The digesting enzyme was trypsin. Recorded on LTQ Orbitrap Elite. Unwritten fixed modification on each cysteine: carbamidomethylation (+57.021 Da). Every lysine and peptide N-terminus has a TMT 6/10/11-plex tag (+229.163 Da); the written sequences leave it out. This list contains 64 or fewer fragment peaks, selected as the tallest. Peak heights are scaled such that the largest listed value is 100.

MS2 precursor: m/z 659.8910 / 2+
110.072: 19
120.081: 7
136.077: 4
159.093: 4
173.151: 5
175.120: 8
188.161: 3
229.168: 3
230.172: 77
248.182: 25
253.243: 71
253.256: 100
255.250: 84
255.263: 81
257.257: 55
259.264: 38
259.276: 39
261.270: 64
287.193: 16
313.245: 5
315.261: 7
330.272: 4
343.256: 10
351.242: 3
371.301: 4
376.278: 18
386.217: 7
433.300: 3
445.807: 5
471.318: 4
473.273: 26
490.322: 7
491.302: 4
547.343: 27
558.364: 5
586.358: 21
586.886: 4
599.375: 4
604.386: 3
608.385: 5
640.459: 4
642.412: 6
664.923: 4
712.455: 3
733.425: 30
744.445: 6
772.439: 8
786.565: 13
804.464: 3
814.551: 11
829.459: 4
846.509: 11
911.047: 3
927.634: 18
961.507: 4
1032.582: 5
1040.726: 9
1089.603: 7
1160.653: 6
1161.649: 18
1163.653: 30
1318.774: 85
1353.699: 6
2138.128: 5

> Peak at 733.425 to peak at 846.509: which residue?
With a residue mass of 113.084, leucine or isoleucine (L/I) matches the gap of 113.084.

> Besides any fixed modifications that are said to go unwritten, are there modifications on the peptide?
No modifications to list.

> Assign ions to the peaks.
376.28 = y1 +K, 433.30 = y2 +G, 490.32 = y3 +G, 547.34 = y4 +G, 733.43 = y5 +W, 846.51 = y6 +L, 1032.58 = y7 +W, 287.19 = b1 +G, 473.27 = b2 +W, 586.36 = b3 +L, 772.44 = b4 +W, 829.46 = b5 +G, 558.36 = a3, 744.45 = a4, 1318.77 = precursor, 159.09 = W immonium, 230.17 = tag ion

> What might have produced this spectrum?
  GWLWGGGK - 99%

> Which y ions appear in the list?
y1, y2, y3, y4, y5, y6 and y7.